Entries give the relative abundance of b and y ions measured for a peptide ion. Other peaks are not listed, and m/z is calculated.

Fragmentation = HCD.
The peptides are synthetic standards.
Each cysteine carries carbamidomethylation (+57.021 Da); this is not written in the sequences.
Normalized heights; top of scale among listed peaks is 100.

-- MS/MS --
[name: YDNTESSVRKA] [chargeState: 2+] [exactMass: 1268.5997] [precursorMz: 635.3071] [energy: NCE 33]
m/e  abundance  Ion
218.150  7  y2
279.098  47  b2
374.251  16  y3
388.717  2  y7^2+
393.140  17  b3
439.241  10  y8^2+
473.319  11  y4
494.188  12  b4
496.262  66  y9^2+
553.775  42  y10^2+
560.352  26  y5
590.783  4  b10^2+
623.231  4  b5
647.383  100  y6
710.263  1  b6
776.426  71  y7
877.474  46  y8
991.517  37  y9
1052.464  4  b9
1106.544  22  y10

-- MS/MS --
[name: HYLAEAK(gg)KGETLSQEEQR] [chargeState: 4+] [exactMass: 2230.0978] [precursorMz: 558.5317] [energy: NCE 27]
m/e  abundance  Ion
175.119  8  y1
281.135  2  y4^2+
301.130  25  b2
303.178  19  y2
307.650  3  b5^2+
345.164  7  y5^2+
388.680  17  y6^2+
414.214  14  b3
432.220  41  y3
448.230  2  b11^3+
464.238  2  b7^2+
485.251  14  b4
485.925  7  b12^3+
514.935  14  b13^3+
516.266  1  y12^3+
528.285  2  b8^2+
556.796  2  b9^2+
557.621  5  b14^3+
561.263  100  y4
600.636  4  b15^3+
614.293  21  b5
621.317  15  b10^2+
644.332  3  y16^3+
652.826  2  y11^2+
671.841  41  b11^2+
685.330  12  b6
686.336  4  b17^3+
689.321  56  y5
728.383  50  b12^2+
771.899  23  b13^2+
776.353  69  y6
835.928  10  b14^2+
889.437  3  y7
900.450  3  b15^2+
927.468  7  b7

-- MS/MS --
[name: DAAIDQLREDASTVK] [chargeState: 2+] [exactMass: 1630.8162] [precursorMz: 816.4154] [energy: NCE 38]
m/e  abundance  Ion
147.113  76  y1
187.071  100  b2
246.181  31  y2
258.108  97  b3
347.229  10  y3
371.193  12  b4
434.261  8  y4
486.219  3  b5
505.298  14  y5
506.757  2  b9^2+
564.270  2  b10^2+
573.809  5  y10^2+
614.278  3  b6
620.325  2  y6
687.865  3  y12^2+
723.383  2  y13^2+
727.362  3  b7
749.368  4  y7
758.902  4  y14^2+
905.469  5  y8
1012.506  13  b9
1127.533  42  b10
1146.611  9  y10
1198.570  7  b11
1261.638  19  y11
1285.602  13  b12
1374.722  4  y12
1386.650  15  b13
1445.759  2  y13
1485.718  4  b14

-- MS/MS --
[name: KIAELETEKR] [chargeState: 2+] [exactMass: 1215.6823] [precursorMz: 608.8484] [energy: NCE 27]
m/e  abundance  Ion
175.119  17  y1
242.186  14  b2
303.214  38  y2
313.223  3  b3
442.266  6  b4
488.259  25  y8^2+
533.304  10  y4
544.801  36  y9^2+
555.350  9  b5
662.347  16  y5
684.393  5  b6
775.431  24  y6
785.440  4  b7
904.473  20  y7
914.483  19  b8
975.511  100  y8
1042.578  7  b9
1088.595  28  y9

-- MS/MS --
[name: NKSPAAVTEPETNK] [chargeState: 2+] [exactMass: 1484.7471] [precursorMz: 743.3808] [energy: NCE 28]
m/e  abundance  Ion
147.113  2  y1
243.145  58  b2
261.156  3  y2
330.177  66  b3
362.203  5  y3
427.230  2  b4
498.267  3  b5
569.304  7  b6
578.796  10  y11^2+
588.299  35  y5
613.307  3  b12^2+
622.312  11  y12^2+
668.373  9  b7
686.359  8  y13^2+
717.341  8  y6
769.420  3  b8
818.389  21  y7
898.463  11  b9
917.457  13  y8
988.495  9  y9
1059.532  5  y10
1124.558  2  b11
1156.584  100  y11
1225.606  6  b12
1243.616  52  y12

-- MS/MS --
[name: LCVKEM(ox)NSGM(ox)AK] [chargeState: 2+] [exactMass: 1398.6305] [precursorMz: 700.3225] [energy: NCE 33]
m/e  abundance  Ion
147.113  28  y1
218.150  18  y2
274.122  100  b2
373.190  21  b3
422.207  8  y4
509.239  6  y5
514.231  14  y9^2+
563.765  26  y10^2+
623.282  14  y6
630.328  9  b5
643.781  22  y11^2+
770.317  11  y7
899.360  18  y8
1027.455  22  y9
1126.523  12  y10

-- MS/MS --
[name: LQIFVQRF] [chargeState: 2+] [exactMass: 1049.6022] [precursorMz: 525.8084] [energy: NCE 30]
m/e  abundance  Ion
166.086  21  y1
242.150  80  b2
322.187  5  y2
348.695  3  y5^2+
355.234  10  b3
450.246  14  y3
549.314  24  y4
696.383  62  y5
809.467  100  y6
937.525  7  y7

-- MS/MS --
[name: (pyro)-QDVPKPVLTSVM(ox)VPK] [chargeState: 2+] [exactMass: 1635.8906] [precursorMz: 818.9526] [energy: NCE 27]
m/e  abundance  Ion
147.113  5  y1
244.166  78  y2
326.135  2  b3
343.234  8  y3
423.187  4  b4
490.269  6  y4
543.815  10  y10^2+
551.282  3  b5
574.322  3  b11^2+
589.338  3  y5
607.862  5  y11^2+
647.839  6  b12^2+
648.335  7  b6
656.389  41  y12^2+
676.370  8  y6
705.923  18  y13^2+
747.404  7  b7
777.417  12  y7
860.488  2  b8
890.502  14  y8
961.535  1  b9
989.570  4  y9
1048.567  3  b10
1086.623  100  y10
1147.636  5  b11
1214.718  5  y11
1294.671  10  b12
1311.771  2  y12
1393.740  19  b13

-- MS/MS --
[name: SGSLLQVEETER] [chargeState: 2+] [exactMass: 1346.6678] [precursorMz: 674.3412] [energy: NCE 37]
m/e  abundance  Ion
145.061  17  b2
175.119  76  y1
232.093  53  b3
304.162  7  y2
345.177  18  b4
405.209  20  y3
458.261  5  b5
534.252  28  y4
586.320  3  b6
602.314  5  y10^2+
663.294  55  y5
762.363  82  y6
890.421  100  y7
1003.505  76  y8
1116.589  8  y9
1203.622  3  y10

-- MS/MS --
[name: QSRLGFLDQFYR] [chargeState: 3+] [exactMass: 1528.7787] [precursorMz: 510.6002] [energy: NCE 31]
m/e  abundance  Ion
175.119  15  y1
216.098  1  b2
243.129  2  y3^2+
271.656  2  b5^2+
307.158  2  y4^2+
338.182  28  y2
345.190  3  b6^2+
364.672  3  y5^2+
372.199  2  b3
401.732  1  b7^2+
421.214  2  y6^2+
459.246  4  b8^2+
485.251  57  y3
542.305  13  b5
613.309  59  y4
657.851  5  y10^2+
689.373  60  b6
701.367  22  y11^2+
728.336  100  y5
802.457  8  b7
841.420  16  y6
917.484  12  b8
988.489  1  y7
1045.510  3  y8

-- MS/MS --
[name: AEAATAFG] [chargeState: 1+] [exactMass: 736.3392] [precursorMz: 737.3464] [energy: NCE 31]
m/e  abundance  Ion
201.087  48  b2
223.108  34  y2
272.124  100  b3
343.161  29  b4
444.209  32  b5
515.246  19  b6

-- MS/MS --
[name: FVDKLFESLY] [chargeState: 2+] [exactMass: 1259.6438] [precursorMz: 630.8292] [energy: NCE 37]
m/e  abundance  Ion
182.081  100  y1
247.144  23  b2
295.165  19  y2
362.171  16  b3
490.266  14  b4
603.350  32  b5
750.419  14  b6
879.461  8  b7
966.493  14  b8
1014.514  5  y8

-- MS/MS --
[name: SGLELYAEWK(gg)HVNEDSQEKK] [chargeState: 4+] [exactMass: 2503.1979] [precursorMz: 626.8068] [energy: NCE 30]
m/e  abundance  Ion
145.061  23  b2
147.113  17  y1
258.145  32  b3
275.208  12  y2
310.174  10  y5^2+
387.187  25  b4
404.250  4  y3
489.230  3  y8^2+
500.271  14  b5
538.765  6  y9^2+
547.938  9  y12^3+
590.952  3  y13^3+
607.294  24  y10^2+
614.631  27  y14^3+
619.341  17  y5
663.335  17  b6
668.985  68  y15^3+
706.680  46  y16^3+
728.363  31  y11^2+
734.368  11  y6
749.694  23  y17^3+
787.389  13  y18^3+
806.396  10  y19^3+
821.405  58  y12^2+
863.411  7  y7
885.926  48  y13^2+
921.442  100  y14^2+
977.453  18  y8
1002.974  66  y15^2+
1059.516  18  y16^2+
1076.522  6  y9
1124.037  5  y17^2+
1213.581  9  y10

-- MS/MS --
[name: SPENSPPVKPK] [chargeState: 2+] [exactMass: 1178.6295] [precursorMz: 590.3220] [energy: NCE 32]
m/e  abundance  Ion
147.113  6  y1
185.092  33  b2
244.166  90  y2
314.135  24  b3
333.221  5  y6^2+
372.261  23  y3
428.178  22  b4
471.329  2  y4
498.280  5  y9^2+
515.210  26  b5
517.269  2  b10^2+
546.806  46  y10^2+
568.382  18  y5
612.262  3  b6
665.434  100  y6
752.466  31  y7
808.384  11  b8
866.509  36  y8
936.479  9  b9
995.552  23  y9